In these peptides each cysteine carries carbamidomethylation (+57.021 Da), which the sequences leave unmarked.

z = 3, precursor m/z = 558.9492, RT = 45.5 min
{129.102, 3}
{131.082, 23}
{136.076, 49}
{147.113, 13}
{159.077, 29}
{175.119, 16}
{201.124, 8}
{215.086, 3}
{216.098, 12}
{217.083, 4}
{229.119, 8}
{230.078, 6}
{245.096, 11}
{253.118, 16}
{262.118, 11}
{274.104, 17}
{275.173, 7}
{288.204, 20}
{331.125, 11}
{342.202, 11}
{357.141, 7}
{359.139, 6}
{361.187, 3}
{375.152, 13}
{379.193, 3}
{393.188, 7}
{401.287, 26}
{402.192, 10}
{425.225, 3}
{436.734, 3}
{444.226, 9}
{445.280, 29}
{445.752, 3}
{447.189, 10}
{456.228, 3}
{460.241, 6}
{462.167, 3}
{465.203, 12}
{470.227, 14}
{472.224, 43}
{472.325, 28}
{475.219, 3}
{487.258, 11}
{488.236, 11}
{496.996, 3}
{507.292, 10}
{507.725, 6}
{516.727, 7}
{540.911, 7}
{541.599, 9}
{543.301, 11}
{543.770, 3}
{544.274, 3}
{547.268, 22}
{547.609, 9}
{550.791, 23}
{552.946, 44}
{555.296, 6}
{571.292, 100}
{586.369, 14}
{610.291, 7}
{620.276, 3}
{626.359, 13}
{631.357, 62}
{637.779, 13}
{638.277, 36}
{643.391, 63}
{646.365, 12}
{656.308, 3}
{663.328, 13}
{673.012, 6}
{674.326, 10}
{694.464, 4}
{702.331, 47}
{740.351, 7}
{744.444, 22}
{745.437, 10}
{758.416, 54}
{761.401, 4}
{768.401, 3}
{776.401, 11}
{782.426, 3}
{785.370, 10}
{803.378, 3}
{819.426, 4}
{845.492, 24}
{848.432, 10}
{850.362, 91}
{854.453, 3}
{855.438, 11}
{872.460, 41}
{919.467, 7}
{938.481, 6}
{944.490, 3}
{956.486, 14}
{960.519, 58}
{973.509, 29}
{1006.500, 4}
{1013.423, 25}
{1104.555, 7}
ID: PM(ox)GGIVMTNDGNAILR
Estimated confidence: 99%
Error: +1.7 ppm
Explained intensity: 42%
Protein: T-complex protein 1 subunit gamma (CCT3, P49368)
Position in protein: 53-68
Measured neutral mass: 1673.826 Da
Fragment assignments:
175.119: y1
245.096: b2
288.204: y2
331.125: internal TND
359.139: b4
401.287: y3
436.734: y8^2
444.226: a5
462.167: internal MTND
472.224: b5
472.325: y4
487.258: y9^2
507.292: b6-64
543.301: a6
543.770: y10-18^2
544.274: y10-18^2 iso1
552.946: parent-18^3
571.292: b6
586.369: y5
626.359: y6-17
643.391: y6
702.331: b7
758.416: y7
785.370: b8-18
803.378: b8
854.453: y8-18
855.438: y8-17
872.460: y8
956.486: y9-17
973.509: y9
1104.555: y10

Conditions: Sample origin: Homo sapiens. The fragmentation method was HCD.